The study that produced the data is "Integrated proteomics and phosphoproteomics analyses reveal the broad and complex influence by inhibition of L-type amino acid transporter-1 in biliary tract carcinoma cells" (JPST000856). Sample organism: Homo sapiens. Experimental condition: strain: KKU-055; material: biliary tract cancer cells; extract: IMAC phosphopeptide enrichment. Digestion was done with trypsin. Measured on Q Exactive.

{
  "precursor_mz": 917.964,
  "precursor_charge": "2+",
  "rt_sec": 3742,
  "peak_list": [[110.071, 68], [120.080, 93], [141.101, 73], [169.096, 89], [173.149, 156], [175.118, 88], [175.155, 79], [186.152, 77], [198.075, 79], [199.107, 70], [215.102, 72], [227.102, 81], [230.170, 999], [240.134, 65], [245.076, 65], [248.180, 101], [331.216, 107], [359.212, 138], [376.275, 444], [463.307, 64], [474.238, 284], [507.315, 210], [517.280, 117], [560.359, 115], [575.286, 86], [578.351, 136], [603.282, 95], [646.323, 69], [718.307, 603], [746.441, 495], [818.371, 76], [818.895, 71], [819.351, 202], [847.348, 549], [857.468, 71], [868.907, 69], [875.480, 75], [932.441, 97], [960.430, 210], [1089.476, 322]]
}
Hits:
1) (+229.16)-EDEDEIEPAAMK(+229.16) - secure, 99%
Formula: C72[13C]8H129N15[15N]2O29S | Theoretical neutral mass: 1833.9072 Da | Intensity explained: 80% | Cleavages seen: 10 of 11 | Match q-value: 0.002 | Protein: Nucleolin (NCL, P19338) | Location: 165-176 | Taxon: Homo sapiens | Residues whose order the peaks leave open: P8-A9
Annotation: {"y1+": 376.275, "y2+": 507.315, "y3+": 578.351, "y5+": 746.441, "y6+": 875.480, "b1+": 359.212, "b2+": 474.238, "b3+": 603.282, "b4+": 718.307, "b5+": 847.348, "b6+": 960.430, "b7+": 1089.476, "y6-H2O+": 857.468, "a1+": 331.216, "a3+": 575.286, "a5+": 819.351, "a6+": 932.441, "int PA-CO": 141.101, "int PA": 169.096, "int EP-CO": 199.107, "int EP": 227.102, "int PAA": 240.134, "int DE": 245.076, "tag ion": 230.170}